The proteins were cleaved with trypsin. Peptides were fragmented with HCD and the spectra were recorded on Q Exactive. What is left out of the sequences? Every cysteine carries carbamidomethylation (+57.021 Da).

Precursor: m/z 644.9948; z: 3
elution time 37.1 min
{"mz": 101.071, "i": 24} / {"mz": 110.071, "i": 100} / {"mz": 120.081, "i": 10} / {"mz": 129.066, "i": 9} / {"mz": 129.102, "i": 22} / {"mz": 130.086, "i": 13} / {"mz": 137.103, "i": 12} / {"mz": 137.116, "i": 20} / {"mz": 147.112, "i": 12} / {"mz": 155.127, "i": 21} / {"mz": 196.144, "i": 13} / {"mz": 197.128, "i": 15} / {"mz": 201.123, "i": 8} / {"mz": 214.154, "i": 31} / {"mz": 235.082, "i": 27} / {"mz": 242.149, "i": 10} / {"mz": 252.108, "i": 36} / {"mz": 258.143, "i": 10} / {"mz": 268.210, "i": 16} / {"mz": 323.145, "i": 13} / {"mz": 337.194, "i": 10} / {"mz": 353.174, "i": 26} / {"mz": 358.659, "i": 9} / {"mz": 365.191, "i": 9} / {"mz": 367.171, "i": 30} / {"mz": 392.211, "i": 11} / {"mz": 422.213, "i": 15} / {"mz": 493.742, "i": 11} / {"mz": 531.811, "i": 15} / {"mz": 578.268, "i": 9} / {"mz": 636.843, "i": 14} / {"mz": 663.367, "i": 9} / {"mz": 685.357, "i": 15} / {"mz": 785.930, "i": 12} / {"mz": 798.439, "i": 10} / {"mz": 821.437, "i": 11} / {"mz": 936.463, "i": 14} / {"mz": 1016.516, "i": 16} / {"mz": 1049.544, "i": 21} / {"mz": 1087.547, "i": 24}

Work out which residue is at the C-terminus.
Lysine [K].

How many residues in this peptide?
Residues: 18.

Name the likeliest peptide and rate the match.
NHAVSSHIASMLSSQDLK[Label:13C(6)15N(2)] (near certain)

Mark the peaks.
{"Imm-Q": 101.07, "Imm-H": 110.07, "y1-18": 137.12, "y1": 155.13, "internal LS": 201.12, "b2-17": 235.08, "b2": 252.11, "internal AVS": 258.14, "y2": 268.21, "b3": 323.15, "b7-17^2": 358.66, "b7^2": 367.17, "b4": 422.21, "b10-18^2": 493.74, "b6-18": 578.27, "y6": 685.36, "y7": 798.44, "y9": 1016.52, "y10": 1087.55}

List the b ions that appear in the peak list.
b2, b3, b4 and b7.

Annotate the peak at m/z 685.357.
Ion y6 is the peak at m/z 685.357: the last 6 residues (SSQDLK), charge 1+.

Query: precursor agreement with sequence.
m/z (calc) = 644.9944; error = +0.6 ppm.